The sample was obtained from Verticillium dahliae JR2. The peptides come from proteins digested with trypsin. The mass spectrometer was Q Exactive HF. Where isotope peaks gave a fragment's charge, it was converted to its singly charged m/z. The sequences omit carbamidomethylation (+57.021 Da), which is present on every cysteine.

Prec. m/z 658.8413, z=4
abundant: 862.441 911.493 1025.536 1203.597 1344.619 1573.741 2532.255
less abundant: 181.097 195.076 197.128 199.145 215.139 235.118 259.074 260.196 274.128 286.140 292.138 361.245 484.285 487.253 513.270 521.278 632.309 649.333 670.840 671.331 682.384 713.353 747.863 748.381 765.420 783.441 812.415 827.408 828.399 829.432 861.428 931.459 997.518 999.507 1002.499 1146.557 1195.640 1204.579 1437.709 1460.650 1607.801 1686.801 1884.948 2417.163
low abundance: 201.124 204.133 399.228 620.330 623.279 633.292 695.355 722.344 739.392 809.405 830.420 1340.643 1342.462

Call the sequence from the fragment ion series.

The uncharged mass of the precursor at m/z 658.8413 (4+) is 2631.336 Da.

The y-ion series, read from the C-terminus, with a start of 19.018 (water plus a proton):
y2 260.196: +241.178 = maybe K + L/I; order not shown
y3 361.245: +101.049 = T
y4 521.278: +160.033 = C(+57.02)
y5 649.333: +128.055 = Q
y7 862.441: +213.108 = maybe G + R, or N + V; order not shown
y8 999.507: +137.066 = H
y9 1146.557: +147.050 = F
y10 1203.597: +57.040 = G
y11 1340.643: +137.046 = H
y12 1437.709: +97.066 = P
y14 1607.801: +170.092 = maybe A + V, or G + L/I; order not shown
Step from the last y ion to MH+: 1024.54 = a gap of unknown composition

b ions read from the N-terminal end; the starting point is a proton (1.007):
b2 199.145: +198.138 = tentatively V + V
b4 484.285: +285.140 = maybe E + R, or V + W; order not shown
b6 682.384: +198.099 = maybe P + T; order not shown
b7 783.441: +101.057 = T
b8 911.493: +128.052 = Q
b9 1025.536: +114.043 = N
b11 1195.640: +170.104 = maybe A + V, or G + L/I; order not shown
b? 1884.948: +689.308 = a gap of unknown composition

Across the two ladders, b 1884.948 to the complement of y 862.441: 114.04 = N
Across the two ladders, b 1884.948 to the complement of y 649.333: 99.07 = V

The steps fix [198.138][285.140][198.099]TQN[170.104]PHGFHNVQCT[241.178], where a mass stands for residues that they leave open.

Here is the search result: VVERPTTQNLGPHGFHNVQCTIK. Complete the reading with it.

The gap of 198.138 is VV, calculated 198.137.
The gap of 285.140 is ER, calculated 285.144.
The gap of 198.099 is PT, calculated 198.100.
The gap of 170.104 is LG, calculated 170.106.
The gap of 241.178 is IK, calculated 241.179.
The whole peptide comes to 2631.334 Da, against 2631.336 measured.

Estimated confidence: confident, 99%
Interpreted peaks: 260.196 (y2), 361.245 (y3), 521.278 (y4), 649.333 (y5), 862.441 (y7), 999.507 (y8), 1146.557 (y9), 1203.597 (y10), 1340.643 (y11), 670.840 (y11++), 1437.709 (y12), 747.863 (y13++), 1607.801 (y14), 861.428 (y15++), 199.145 (b2), 484.285 (b4), 682.384 (b6), 783.441 (b7), 911.493 (b8), 1025.536 (b9), 513.270 (b9++), 1195.640 (b11), 1884.948 (b17), 829.432 (b22+++), 632.309 (y5-NH3), 2417.163 (y21-NH3), 765.420 (b7-H2O), 197.128 (int(TI-H2O)), 215.139 (int(TI)), 235.118 (int(PH)), 292.138 (int(GPH))